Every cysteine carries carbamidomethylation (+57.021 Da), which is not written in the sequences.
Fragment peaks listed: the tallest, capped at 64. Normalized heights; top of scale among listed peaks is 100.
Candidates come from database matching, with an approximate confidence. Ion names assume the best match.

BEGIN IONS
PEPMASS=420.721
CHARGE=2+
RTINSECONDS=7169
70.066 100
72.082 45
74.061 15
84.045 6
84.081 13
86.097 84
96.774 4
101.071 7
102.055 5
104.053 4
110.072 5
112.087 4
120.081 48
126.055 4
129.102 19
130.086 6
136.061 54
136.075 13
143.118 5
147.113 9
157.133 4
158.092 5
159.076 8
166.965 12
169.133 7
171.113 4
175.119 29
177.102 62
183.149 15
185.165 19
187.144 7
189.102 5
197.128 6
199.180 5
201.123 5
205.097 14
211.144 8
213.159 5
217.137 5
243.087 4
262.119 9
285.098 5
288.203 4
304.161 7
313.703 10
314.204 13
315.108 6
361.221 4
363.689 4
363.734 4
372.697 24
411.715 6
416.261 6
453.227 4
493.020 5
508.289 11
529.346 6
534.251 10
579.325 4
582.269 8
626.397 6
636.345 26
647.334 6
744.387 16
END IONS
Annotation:
177.10,a2
120.08,imm. F
72.08,imm. V
175.12,y1
636.35,y6
205.10,b2
508.29,y4
262.12,b3
411.72,precursor-H2O 2+
158.09,y1-NH3
112.09,imm. R-NH3
361.22,y3
579.33,y5
Assignment: GFGAFSVR
Chance of being right: 98%
Next best: none close
Elemental formula: C39H57N11O10 | Monoisotopic mass: 839.4290 Da | Explained intensity: 30% | Bond coverage: 5 of 7 | Precursor neutral mass: 839.427 Da | Stretches of unproven order: G1-F2, S6-V7

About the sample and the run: Protein cleavage by trypsin. The peptide ions were fragmented by HCD; the mass spectrometer was Q Exactive.